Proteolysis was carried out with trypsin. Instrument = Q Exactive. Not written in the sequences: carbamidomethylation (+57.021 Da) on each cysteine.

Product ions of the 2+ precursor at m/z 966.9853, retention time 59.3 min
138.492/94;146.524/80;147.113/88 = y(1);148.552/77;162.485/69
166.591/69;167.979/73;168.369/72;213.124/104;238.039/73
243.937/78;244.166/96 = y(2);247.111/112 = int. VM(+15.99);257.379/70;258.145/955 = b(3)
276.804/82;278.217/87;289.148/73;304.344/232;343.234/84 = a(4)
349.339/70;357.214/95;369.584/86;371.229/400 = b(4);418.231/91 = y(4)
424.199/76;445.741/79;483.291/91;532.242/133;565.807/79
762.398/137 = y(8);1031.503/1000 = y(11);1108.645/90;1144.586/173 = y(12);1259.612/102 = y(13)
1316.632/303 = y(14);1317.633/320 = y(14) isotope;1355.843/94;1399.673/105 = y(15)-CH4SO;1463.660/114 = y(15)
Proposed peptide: TGVIVM(+15.99)GDLPGDASVSSSPK, 0.99
Modified residues: oxidation on M6; Calculated monoisotopic mass: 1931.9510 Da; Mass error: +2.6 ppm; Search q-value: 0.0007; Residues whose order the peaks leave open: T1-V3, P10-D12, A13-S16